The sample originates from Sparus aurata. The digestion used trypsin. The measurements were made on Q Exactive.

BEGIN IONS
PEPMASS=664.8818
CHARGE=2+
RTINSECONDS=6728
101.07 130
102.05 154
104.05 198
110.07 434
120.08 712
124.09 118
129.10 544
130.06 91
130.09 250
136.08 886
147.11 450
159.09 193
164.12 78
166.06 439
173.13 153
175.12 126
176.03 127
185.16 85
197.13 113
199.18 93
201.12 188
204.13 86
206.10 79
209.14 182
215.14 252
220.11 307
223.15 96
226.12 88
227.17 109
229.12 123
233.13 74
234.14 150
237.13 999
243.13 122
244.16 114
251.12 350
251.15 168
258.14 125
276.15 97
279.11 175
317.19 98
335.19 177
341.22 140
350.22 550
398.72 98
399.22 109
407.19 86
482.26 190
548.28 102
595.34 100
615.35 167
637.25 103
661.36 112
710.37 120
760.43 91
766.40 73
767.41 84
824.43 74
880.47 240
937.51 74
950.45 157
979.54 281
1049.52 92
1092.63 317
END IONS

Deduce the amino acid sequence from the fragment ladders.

The precursor, m/z 664.8818 with charge state 2+, has neutral mass 1327.749 Da.

Take water plus a proton (19.018) as the start and read the y series from the C-terminus:
y1 147.11: +128.09 = K
y2 234.14: +87.03 = S
y3 335.19: +101.05 = T
y4 482.26: +147.07 = F
y5 595.34: +113.08 = L/I
y6 710.37: +115.03 = D
y8 880.47: +170.10 = a gap (could be A + V, or G + L/I, in either order)
y9 979.54: +99.07 = V
y10 1092.63: +113.09 = L/I
Between the last y ion and the whole peptide (MH+): 236.13 = a gap (could be H + V, in either order)

b series read N-terminus first; origin at a proton (1.007):
b2 237.13: +236.12 = a gap (could be H + V, in either order)
b3 350.22: +113.09 = L/I

Sequence with mass gaps: {236.12}LV{170.10}DLFTSK. Each L may be isoleucine.

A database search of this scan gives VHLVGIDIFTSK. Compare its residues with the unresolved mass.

VH accounts for the 236.12 gap (calc. 236.127).
GI accounts for the 170.10 gap (calc. 170.106).
The whole peptide comes to 1327.750 Da, against 1327.749 measured.

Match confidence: 0.99
Labelled peaks: 110.07 immonium H, 120.08 immonium F, 129.10 y1-H2O, 130.09 y1-NH3, 147.11 y1, 201.12 internal-ID-CO, 209.14 a2, 223.15 internal-HL-CO, 229.12 internal-ID, 234.14 y2, 237.13 b2, 251.15 internal-HL, 335.19 y3, 350.22 b3, 399.22 internal-GIDI, 482.26 y4, 595.34 y5, 615.35 y11 2+, 710.37 y6, 880.47 y8, 979.54 y9, 1092.63 y10